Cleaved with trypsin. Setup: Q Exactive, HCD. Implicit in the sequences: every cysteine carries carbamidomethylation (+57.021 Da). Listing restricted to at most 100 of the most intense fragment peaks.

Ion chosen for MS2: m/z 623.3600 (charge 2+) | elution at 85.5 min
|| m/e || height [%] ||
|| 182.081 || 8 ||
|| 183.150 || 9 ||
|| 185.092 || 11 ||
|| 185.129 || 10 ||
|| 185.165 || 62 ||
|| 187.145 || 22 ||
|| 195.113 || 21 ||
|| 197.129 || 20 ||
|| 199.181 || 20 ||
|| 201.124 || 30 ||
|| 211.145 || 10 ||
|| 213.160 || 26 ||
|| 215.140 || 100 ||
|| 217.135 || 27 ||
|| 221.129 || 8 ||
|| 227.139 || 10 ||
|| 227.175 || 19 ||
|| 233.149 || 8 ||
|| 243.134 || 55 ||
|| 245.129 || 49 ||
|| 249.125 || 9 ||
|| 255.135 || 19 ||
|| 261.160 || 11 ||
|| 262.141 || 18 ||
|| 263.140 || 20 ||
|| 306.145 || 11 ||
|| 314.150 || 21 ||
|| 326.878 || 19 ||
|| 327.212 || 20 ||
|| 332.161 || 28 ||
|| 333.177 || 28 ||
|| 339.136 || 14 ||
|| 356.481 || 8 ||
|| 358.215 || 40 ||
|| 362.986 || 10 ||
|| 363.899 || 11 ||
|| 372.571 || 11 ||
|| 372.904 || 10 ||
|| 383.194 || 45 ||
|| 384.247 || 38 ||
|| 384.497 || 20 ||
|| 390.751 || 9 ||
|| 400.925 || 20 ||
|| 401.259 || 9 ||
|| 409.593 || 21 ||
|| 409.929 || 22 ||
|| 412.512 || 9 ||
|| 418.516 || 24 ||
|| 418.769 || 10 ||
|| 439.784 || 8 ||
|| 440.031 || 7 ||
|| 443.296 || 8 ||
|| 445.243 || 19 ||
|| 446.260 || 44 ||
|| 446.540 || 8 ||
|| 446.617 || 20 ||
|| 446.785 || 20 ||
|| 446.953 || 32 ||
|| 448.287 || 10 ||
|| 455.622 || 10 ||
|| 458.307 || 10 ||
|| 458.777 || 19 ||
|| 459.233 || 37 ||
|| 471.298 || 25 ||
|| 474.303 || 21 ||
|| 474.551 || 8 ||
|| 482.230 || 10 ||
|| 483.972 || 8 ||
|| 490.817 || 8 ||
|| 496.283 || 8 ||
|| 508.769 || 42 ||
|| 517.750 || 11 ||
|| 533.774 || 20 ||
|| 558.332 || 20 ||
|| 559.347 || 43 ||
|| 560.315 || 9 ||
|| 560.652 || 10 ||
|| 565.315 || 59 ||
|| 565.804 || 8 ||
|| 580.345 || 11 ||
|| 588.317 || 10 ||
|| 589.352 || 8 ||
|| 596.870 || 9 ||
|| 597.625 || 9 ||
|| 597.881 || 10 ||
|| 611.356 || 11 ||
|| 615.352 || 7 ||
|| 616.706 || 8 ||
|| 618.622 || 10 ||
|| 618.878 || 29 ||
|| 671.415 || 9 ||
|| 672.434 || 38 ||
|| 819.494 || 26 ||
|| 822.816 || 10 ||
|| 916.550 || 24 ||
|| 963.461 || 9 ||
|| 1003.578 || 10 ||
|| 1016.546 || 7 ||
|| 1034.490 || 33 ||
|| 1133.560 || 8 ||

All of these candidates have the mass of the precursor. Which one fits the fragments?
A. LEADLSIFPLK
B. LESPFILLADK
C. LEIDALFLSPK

The peptide is LESPFILLADK (B).

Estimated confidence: very strong
Ion assignments: 262.141 (y2 +DK), 333.177 (y3 +A), 446.260 (y4 +L), 559.347 (y5 +L), 672.434 (y6 +I), 819.494 (y7 +F), 916.550 (y8 +P), 458.777 (y8^2+), 1003.578 (y9 +S), 243.134 (b2 +LE), 215.140 (a2), 314.150 (int SPF-18), 332.161 (int SPF), 358.215 (int PFI), 445.243 (int SPFI), 471.298 (int PFIL)